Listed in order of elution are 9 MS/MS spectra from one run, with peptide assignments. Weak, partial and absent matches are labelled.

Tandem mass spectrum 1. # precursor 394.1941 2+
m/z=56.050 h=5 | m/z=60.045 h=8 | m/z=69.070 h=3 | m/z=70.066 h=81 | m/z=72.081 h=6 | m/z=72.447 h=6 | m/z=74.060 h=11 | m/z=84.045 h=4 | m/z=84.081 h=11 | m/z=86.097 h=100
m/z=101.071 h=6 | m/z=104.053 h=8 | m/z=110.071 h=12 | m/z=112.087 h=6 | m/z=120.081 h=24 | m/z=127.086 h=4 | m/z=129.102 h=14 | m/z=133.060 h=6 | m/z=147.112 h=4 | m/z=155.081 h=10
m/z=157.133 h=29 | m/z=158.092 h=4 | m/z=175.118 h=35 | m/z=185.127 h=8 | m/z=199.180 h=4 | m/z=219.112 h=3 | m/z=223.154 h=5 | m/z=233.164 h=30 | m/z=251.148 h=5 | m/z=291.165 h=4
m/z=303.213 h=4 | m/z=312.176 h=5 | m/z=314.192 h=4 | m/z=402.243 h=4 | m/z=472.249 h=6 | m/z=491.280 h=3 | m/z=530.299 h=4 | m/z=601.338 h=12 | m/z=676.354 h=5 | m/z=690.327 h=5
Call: not identified

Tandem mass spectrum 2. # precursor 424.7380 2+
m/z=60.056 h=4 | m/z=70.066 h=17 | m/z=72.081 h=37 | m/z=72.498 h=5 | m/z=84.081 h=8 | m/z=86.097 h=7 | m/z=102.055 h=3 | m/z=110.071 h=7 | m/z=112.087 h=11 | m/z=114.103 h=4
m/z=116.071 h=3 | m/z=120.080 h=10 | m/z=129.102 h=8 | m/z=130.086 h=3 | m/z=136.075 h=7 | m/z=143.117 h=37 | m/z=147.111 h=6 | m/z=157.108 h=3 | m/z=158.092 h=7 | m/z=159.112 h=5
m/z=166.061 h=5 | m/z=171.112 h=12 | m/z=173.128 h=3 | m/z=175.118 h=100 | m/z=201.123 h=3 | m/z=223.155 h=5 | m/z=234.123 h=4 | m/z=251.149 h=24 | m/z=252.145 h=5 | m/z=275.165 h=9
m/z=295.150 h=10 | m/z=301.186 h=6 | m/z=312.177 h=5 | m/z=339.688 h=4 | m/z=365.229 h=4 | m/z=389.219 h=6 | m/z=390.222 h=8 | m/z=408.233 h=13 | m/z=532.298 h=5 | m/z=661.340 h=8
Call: AVEAFRR
Probability: 75%
Peak annotations: {"175.118": "y1", "275.165": "y4^2+", "339.688": "y5^2+", "389.219": "y6^2+", "171.112": "b2", "157.108": "y1-H2O", "158.092": "y1-NH3", "532.298": "y4-NH3", "661.340": "y5-NH3", "143.117": "a2", "72.081": "immonium V", "102.055": "immonium E", "112.087": "immonium R-NH3", "120.080": "immonium F"}

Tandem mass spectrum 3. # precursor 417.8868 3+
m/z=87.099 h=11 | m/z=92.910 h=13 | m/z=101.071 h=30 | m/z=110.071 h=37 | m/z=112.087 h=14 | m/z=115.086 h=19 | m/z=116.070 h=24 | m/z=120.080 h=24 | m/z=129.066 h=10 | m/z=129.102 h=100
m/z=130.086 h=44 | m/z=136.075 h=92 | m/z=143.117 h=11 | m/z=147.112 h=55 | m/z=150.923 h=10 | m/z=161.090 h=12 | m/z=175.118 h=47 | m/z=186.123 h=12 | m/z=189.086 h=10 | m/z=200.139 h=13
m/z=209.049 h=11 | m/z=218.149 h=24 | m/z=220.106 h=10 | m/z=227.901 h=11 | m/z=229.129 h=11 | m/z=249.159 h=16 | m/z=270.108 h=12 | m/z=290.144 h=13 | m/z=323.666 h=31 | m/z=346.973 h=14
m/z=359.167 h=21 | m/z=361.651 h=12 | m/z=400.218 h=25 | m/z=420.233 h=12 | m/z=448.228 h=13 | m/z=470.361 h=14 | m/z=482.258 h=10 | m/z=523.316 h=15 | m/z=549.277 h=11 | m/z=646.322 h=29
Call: none found

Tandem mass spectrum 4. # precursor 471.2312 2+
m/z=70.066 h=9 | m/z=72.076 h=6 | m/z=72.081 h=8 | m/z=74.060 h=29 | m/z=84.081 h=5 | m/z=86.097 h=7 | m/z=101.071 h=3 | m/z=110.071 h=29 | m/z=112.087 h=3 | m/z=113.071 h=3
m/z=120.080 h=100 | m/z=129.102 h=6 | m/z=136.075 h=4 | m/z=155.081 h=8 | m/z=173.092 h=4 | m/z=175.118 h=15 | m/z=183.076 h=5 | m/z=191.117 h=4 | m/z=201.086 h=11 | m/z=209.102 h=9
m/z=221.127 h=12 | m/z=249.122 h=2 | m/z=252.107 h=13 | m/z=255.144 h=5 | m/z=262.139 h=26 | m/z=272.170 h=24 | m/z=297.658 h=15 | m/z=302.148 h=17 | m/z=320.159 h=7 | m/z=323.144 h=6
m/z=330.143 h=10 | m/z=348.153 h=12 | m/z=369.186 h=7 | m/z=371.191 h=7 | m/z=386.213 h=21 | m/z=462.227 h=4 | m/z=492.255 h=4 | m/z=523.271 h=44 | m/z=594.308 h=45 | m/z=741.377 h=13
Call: not identified

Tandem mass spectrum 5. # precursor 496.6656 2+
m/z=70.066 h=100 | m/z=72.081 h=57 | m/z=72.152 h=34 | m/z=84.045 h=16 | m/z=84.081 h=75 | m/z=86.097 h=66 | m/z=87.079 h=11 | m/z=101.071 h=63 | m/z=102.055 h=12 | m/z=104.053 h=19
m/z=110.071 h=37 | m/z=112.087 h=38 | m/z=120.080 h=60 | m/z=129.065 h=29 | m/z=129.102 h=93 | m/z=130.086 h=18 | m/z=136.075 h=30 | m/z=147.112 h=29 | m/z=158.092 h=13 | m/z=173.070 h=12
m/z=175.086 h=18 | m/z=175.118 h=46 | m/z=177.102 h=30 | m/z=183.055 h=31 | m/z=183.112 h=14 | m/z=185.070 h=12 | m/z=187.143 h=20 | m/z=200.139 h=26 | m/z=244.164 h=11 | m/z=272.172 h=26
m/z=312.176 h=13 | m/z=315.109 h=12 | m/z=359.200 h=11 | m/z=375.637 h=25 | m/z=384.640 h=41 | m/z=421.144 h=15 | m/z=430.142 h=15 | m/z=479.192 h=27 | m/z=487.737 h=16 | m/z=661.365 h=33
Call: unknown

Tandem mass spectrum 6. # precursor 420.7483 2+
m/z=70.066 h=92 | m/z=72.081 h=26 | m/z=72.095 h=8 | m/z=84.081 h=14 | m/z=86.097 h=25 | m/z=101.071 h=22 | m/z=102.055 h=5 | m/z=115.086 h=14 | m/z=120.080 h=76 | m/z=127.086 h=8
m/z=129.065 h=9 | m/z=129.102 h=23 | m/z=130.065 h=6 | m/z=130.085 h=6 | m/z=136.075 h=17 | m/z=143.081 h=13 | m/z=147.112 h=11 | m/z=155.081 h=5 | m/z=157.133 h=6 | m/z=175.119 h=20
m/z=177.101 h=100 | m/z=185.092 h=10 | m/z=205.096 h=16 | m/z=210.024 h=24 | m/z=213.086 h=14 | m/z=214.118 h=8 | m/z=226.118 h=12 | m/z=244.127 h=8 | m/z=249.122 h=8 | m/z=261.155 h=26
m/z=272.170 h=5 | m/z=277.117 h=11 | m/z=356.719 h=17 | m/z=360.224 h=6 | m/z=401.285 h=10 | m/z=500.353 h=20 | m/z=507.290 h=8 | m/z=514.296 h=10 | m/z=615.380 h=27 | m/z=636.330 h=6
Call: GAPDVLLR
Probability: 80%
Peak annotations: {"175.119": "y1", "401.285": "y3", "500.353": "y4", "615.380": "y5", "356.719": "y6^2+", "129.065": "b2", "226.118": "b3", "101.071": "a2", "70.066": "immonium P", "72.081": "immonium V", "86.097": "immonium L/I"}

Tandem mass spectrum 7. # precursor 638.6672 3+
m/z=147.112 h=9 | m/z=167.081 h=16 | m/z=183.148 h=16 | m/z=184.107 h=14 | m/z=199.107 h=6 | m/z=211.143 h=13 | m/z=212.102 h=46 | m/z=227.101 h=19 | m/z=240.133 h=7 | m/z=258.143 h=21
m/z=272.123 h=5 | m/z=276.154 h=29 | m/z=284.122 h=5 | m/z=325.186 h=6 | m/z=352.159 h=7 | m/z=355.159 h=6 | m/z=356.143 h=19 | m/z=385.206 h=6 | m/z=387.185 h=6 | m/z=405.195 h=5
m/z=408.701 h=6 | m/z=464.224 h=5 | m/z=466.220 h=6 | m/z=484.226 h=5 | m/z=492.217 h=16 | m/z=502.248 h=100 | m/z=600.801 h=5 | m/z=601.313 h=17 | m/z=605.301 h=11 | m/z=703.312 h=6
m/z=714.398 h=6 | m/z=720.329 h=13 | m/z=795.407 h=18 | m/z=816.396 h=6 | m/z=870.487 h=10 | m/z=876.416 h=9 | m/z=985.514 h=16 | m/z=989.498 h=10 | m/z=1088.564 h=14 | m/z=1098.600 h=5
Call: IEETTIELANALFAHGGK
Probability: 45%
Peak annotations: {"147.112": "y1", "985.514": "y10", "1098.600": "y11", "816.396": "b7"}

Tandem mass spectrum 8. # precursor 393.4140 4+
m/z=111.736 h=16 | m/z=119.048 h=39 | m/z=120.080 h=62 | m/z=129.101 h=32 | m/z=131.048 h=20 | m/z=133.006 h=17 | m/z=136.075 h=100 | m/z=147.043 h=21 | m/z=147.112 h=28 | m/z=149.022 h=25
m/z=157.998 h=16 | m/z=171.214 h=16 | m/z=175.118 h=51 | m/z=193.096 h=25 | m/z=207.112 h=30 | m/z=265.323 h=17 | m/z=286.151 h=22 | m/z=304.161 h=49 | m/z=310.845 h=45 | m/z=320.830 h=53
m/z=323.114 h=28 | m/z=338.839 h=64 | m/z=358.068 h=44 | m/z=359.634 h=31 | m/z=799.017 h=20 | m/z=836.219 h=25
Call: none found

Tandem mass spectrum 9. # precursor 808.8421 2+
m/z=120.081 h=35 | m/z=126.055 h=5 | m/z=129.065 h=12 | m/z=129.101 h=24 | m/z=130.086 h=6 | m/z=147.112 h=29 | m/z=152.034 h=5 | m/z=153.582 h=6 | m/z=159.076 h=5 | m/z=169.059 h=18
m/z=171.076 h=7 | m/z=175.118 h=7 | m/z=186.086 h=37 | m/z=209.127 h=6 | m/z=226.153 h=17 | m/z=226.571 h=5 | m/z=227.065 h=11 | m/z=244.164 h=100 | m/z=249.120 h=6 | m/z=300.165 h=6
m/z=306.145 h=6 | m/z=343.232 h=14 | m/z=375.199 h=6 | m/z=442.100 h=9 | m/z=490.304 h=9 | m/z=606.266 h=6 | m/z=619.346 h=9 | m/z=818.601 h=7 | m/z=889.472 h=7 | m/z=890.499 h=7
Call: no reliable match

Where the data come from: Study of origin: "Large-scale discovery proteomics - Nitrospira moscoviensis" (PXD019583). Species sampled: Nitrospira moscoviensis. Conditions of this sample: run type: fraction series; strain: M-1; genome: NZ_CP011801.1; material: cells; medium: NOB mineral salts medium with nitrite; setting: membrane bioreactor, steady state; extract: soluble protein fraction, high pH reversed-phase fractionated; fraction: high pH fraction 3. Enzymatic digestion was performed using trypsin. The spectra were recorded on Q Exactive.